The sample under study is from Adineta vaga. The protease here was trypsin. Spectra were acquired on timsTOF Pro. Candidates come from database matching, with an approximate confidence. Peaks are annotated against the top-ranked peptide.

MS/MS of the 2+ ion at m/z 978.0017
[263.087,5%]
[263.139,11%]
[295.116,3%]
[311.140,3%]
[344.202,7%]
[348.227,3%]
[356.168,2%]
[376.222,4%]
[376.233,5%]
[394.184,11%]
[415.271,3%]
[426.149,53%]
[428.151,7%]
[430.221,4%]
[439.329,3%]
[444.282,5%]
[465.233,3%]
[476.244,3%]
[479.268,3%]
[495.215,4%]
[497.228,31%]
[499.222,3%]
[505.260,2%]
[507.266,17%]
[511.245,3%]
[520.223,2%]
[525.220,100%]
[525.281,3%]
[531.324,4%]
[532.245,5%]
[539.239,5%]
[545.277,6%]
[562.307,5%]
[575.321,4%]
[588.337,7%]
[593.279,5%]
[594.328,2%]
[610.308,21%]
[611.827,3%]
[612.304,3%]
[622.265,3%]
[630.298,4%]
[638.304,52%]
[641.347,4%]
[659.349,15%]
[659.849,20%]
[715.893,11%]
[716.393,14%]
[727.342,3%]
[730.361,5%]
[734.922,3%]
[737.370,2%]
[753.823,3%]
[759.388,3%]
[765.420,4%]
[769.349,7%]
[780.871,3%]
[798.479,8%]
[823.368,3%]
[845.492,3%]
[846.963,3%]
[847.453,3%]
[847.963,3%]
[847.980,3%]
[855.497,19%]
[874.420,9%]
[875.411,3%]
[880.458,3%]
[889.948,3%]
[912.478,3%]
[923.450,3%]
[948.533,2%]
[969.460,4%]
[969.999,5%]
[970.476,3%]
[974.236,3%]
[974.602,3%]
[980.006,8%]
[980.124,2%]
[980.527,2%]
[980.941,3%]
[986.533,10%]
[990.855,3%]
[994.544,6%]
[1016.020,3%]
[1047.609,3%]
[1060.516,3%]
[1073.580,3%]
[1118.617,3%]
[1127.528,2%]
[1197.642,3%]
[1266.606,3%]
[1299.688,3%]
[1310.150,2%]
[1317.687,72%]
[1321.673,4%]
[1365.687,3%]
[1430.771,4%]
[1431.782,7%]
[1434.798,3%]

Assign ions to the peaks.
263.087 (b2); 263.139 (internal-YV); 376.222 (internal-YVI); 426.149 (b3); 444.282 (y4); 497.228 (a4); 507.266 (internal-MYVI); 520.223 (internal-PFSMG); 525.220 (b4); 531.324 (y5); 588.337 (y6); 610.308 (a5); 638.304 (b5); 659.349 (y13^2+); 659.849 (y13^2+ isotope); 715.893 (y14^2+); 716.393 (y14^2+ isotope); 765.420 (y15^2+); 798.479 (y8); 846.963 (y16^2+); 855.497 (y9); 912.478 (y17^2+); 969.460 (b8); 986.533 (y10); 1073.580 (y11); 1299.688 (y13-H2O); 1317.687 (y13); 1430.771 (y14)

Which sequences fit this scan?
MMYVIPFSMGPIGSPLSK (high)

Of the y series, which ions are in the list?
y4, y5, y6, y8, y9, y10, y11, y13, y14, y15, y16 and y17.

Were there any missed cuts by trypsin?
None present.

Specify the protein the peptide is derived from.
phosphoenolpyruvate carboxykinase (GTP) (EDS130_LOCUS1689, A0A813NTJ3, Adineta ricciae), residues 148 to 165; number of other genes with the same peptide: 1.